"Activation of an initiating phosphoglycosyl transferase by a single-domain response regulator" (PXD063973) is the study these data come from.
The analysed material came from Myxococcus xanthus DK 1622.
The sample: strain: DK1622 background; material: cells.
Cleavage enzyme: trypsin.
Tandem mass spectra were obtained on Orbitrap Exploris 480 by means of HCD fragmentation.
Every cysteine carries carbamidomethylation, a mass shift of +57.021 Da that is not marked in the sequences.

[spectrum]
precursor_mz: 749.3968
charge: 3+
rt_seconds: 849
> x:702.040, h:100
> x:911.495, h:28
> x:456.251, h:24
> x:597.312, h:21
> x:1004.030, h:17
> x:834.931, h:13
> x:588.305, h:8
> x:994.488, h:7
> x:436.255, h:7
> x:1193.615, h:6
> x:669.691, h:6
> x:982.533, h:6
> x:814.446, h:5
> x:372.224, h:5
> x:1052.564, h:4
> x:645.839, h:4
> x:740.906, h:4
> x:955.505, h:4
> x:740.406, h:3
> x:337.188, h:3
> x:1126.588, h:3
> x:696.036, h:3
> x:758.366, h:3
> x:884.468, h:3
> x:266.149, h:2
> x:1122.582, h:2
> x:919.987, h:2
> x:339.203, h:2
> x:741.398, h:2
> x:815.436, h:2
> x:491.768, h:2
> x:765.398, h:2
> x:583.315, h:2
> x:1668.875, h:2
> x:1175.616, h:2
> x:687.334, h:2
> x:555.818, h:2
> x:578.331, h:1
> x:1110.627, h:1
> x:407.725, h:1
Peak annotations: 814.446 y9 | 407.725 y9^2 | 911.495 y10 +P | 456.251 y10^2 | 982.533 y11 +A | 491.768 y11^2 | 1110.627 y12 +K | 555.818 y12^2 | 834.931 y18^2 | 884.468 y19^2 +V | 919.987 y20^2 +A | 955.505 y21^2 +A | 1004.030 y22^2 +P | 669.691 y22^3 | 1052.564 y23^2 +P | 702.040 y23^3 | 337.188 b4 | 578.331 b7 +AAV | 765.398 b17^2 | 266.149 int. APP | 339.203 int. PAAV | 436.255 int. PPAAV
Best hit: AAPPAAVPSSGTEKAPPAAQSAAAK
Posterior probability: 0.90
Calculated monoisotopic mass: 2245.1703 Da; Precursor mass error: -0.8 ppm; Bonds covered: 11 of 24; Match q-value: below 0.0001; Protein: FHA domain/tetratricopeptide repeat protein (MXAN_5591, Q1D0U3); Position in protein: 467-491; Precursor neutral mass: 2245.169 Da